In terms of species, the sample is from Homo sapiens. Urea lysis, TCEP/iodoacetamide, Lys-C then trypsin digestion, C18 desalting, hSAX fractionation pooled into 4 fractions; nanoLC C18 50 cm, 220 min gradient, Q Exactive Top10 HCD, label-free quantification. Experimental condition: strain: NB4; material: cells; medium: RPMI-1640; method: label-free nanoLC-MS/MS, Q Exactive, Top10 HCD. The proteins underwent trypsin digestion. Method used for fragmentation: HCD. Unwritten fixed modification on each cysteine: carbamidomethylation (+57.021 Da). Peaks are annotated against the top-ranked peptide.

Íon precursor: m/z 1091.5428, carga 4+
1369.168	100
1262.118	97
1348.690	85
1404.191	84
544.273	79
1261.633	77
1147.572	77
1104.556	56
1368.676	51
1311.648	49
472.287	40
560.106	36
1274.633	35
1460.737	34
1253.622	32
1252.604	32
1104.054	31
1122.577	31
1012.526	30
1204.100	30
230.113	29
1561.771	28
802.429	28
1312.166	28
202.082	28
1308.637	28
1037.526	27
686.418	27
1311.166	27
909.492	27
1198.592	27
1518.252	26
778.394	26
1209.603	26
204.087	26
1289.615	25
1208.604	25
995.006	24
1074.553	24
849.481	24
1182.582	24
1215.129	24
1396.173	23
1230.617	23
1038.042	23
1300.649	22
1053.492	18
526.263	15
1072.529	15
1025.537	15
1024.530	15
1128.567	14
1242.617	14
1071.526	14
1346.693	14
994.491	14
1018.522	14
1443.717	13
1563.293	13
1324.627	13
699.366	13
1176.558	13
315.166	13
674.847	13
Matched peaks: 202.082 internal SN | 230.113 b_2 | 315.166 internal SNL | 472.287 y_4 | 526.263 b_5-H2O | 544.273 b_5 | 674.847 y_11++ | 686.418 y_6 | 802.429 y_13++ | 849.481 y_7 | 909.492 y_15++ | 1071.526 b_10 | 1072.529 b_10 13C | 1104.054 y_18++ | 1104.556 y_18++ 13C | 1122.577 y_9 | 1128.567 b_11 | 1147.572 y_19++ | 1204.100 y_20++ | 1252.604 y_21-H2O++ | 1261.633 y_21++ | 1311.166 y_22++ | 1311.648 y_35+++ | 1348.690 y_11 | 1368.676 y_23++ | 1369.168 y_23++ 13C | 1404.191 y_24++ | 1443.717 b_14 | 1460.737 y_25++ | 1518.252 y_26++ | 1561.771 y_27++
Putative peptide: TQSNLPTSLEGLSN[+0.9840]LADVDLSCNDLTRVPECLYTLPSLR
Confidence: probable, 90%
Other possibilities: TQSNLPTSLEGLSNLADVDLSCNDLTRVPECLYTLPSLR picked at isotope +1 (outside chance, 5%)
Modified residues: deamidation on N14
Monoisotopic mass: 4362.1359 Da
Precursor error: +1.4 ppm
Matched intensity: 60%
Protein match: Protein flightless-1 homolog (FLII, Q13045)
Protein positions: 211-249
Organism: Homo sapiens